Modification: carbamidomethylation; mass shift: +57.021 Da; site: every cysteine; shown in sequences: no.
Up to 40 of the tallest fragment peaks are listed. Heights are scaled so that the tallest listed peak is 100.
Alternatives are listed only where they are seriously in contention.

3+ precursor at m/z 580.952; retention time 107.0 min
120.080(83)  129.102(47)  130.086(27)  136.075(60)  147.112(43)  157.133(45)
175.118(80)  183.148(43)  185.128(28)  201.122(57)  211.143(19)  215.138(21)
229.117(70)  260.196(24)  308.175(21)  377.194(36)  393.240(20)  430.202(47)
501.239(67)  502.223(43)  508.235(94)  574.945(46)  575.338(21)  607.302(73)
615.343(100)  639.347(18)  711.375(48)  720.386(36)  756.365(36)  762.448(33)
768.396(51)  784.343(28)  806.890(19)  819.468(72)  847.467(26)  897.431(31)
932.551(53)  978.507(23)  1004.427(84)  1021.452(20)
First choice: QTLERDYDIVMAMR, 99%
Modifications: none
Calculated mass: 1739.8335 Da
Bonds covered: 7 of 13
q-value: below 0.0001
Observed mass: 1739.834 Da
Residues whose order the peaks leave open: L3-D8, A12-M13
Ion assignments:
120.080(83)[?]  129.102(47)[?]  130.086(27)[?]  136.075(60)[imm. Y]  147.112(43)[?]  157.133(45)[?]
175.118(80)[y1+]  183.148(43)[?]  185.128(28)[?]  201.122(57)[?]  211.143(19)[?]  215.138(21)[?]
229.117(70)[?]  260.196(24)[?]  308.175(21)[?]  377.194(36)[y3+]  393.240(20)[?]  430.202(47)[?]
501.239(67)[?]  502.223(43)[b8-H2O++]  508.235(94)[y4+]  574.945(46)[precursor-H2O+++]  575.338(21)[?]  607.302(73)[y5+]
615.343(100)[?]  639.347(18)[?]  711.375(48)[?]  720.386(36)[y6+]  756.365(36)[y12++]  762.448(33)[?]
768.396(51)[?]  784.343(28)[?]  806.890(19)[y13++]  819.468(72)[?]  847.467(26)[?]  897.431(31)[?]
932.551(53)[?]  978.507(23)[?]  1004.427(84)[b8-NH3+]  1021.452(20)[b8+]

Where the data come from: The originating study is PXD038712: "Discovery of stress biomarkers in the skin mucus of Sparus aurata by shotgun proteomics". The sample material stems from Sparus aurata. Recorded for this sample: material: skin mucus; treatment: hypoxia. Proteins were cut into peptides with trypsin. The mass spectrometer used for acquisition was Q Exactive.